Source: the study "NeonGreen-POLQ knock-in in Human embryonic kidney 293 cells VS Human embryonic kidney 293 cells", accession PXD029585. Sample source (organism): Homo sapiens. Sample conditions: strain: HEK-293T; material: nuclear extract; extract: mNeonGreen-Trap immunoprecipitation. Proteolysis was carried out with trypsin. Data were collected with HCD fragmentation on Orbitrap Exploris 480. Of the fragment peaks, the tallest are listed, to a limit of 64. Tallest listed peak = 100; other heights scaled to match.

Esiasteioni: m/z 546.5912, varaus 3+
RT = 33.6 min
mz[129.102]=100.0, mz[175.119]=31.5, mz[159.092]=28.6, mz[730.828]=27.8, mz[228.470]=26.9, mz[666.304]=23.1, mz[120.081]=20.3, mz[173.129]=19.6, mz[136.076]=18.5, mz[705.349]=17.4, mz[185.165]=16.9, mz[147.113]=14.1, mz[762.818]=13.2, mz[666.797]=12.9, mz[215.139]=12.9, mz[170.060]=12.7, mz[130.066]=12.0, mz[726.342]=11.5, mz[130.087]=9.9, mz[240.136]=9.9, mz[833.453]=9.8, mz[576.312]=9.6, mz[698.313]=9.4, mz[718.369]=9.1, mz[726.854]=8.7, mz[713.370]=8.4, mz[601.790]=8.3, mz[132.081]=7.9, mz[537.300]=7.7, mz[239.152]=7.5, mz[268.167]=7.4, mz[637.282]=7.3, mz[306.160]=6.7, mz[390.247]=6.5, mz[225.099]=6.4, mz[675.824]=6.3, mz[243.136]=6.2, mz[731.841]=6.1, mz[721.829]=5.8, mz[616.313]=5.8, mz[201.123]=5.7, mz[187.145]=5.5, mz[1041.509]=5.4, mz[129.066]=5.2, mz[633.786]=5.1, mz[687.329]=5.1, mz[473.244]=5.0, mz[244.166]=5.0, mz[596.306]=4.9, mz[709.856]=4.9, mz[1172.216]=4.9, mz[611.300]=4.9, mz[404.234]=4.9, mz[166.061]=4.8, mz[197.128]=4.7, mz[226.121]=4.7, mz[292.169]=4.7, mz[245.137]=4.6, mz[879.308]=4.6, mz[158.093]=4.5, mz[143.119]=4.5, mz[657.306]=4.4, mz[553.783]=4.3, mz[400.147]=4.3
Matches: {"WTEDSWKEADSKR": "99%"}
Modifications: none
Chemical formula: C71H104N20O25
Error: +2.2 ppm
Matched intensity: 19%
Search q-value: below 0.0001
Source protein: Poly(A)-specific ribonuclease PARN (PARN, O95453)
Residues: 526-538
Protein's organism: Homo sapiens
Order not fixed by the main ion series: S5-W6, A9-D10, S11-K12
Peak identities:
m/z 158.09: y1-17
m/z 159.09: immonium W
m/z 175.12: y1
m/z 390.25: y3
m/z 553.78: y9(2+)
m/z 576.31: y5
m/z 611.30: y10(2+)
m/z 675.82: y11(2+)
m/z 705.35: y6
m/z 726.34: y12(2+)
m/z 833.45: y7